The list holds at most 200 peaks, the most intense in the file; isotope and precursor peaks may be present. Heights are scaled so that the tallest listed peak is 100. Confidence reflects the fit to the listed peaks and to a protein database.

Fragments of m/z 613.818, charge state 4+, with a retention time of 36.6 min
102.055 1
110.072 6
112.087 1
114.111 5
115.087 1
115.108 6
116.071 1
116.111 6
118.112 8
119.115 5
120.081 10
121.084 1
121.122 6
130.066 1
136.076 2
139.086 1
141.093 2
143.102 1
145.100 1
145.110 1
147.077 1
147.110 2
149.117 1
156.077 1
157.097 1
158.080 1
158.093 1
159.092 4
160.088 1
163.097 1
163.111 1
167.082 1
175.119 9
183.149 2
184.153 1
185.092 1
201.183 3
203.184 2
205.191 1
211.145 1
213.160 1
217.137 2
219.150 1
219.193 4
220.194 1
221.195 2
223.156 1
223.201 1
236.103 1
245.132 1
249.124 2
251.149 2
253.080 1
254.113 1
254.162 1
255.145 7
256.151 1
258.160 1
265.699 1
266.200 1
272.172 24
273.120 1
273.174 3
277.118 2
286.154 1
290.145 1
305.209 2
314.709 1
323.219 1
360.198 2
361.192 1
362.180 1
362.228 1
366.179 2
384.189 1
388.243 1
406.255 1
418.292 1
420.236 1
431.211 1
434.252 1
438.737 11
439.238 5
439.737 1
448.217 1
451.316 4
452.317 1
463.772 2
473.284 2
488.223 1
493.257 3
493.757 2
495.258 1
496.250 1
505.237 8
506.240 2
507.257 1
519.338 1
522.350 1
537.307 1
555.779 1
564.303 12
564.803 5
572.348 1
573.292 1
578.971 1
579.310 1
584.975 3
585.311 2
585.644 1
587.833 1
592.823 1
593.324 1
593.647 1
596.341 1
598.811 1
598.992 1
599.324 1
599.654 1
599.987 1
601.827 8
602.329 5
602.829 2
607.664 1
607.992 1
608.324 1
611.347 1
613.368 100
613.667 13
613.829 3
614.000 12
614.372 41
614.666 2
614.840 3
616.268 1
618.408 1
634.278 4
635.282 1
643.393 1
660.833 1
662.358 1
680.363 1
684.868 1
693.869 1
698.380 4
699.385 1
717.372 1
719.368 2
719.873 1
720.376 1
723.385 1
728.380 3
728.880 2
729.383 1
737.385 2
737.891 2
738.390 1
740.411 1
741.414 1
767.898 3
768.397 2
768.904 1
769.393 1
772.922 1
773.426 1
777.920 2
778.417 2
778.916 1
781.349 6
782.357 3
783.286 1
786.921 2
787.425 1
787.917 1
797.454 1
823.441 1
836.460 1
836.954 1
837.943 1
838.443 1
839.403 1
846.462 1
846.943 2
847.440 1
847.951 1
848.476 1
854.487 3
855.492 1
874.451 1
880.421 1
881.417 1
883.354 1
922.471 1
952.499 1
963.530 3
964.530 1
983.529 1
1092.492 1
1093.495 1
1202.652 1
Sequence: HLENK[+304.2054]FEPSSVVFEGSADR, secure
Monoisotopic mass: 2451.2337 Da
Cleavages seen: 13 of 18
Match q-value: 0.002
Protein match: Protein disulfide-isomerase (C7M84_004883, A0A423TJ95)
Taxon: Penaeus vannamei
Measured neutral mass: 2451.243 Da
Residues the ladder does not order: H1-L2, E3-K5, P8-S9, S16-A17
Explained peaks:
immonium E 102.06
immonium H 110.07
immonium R-NH3 112.09
tag reporter 114.11
tag reporter 115.11
tag reporter 116.11
tag reporter 118.11
tag reporter 119.12
tag reporter 121.12
y1-NH3 158.09
y1 175.12
a2 223.16
b2 251.15
y2-NH3 273.12
y2 290.15
b3-H2O 362.18
y4 448.22
b5^2 463.77
y5 505.24
y5 isotope 506.24
b6^2 537.31
b7-H2O^2 592.82
b7-H2O^2 isotope 593.32
b7^2 601.83
b7^2 isotope 602.33
b7^2 2nd isotope 602.83
y6-H2O 616.27
y6 634.28
y6 isotope 635.28
b9-H2O^2 684.87
b9^2 693.87
b10-H2O^2 728.38
b10-H2O^2 isotope 728.88
b10-H2O^2 2nd isotope 729.38
b10^2 737.39
b10^2 isotope 737.89
b10^2 2nd isotope 738.39
b11-H2O^2 777.92
b11-H2O^2 isotope 778.42
b11-H2O^2 2nd isotope 778.92
y7 781.35
y7 isotope 782.36
b11^2 786.92
b11^2 isotope 787.43
b12^2 836.46
b12^2 isotope 836.95
y8 880.42
y8 isotope 881.42
b7 1202.65

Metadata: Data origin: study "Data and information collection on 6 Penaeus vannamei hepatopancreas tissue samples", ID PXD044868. The biological material was derived from Penaeus vannamei. The peptides result from digestion with trypsin. The measurements were made on Q Exactive HF.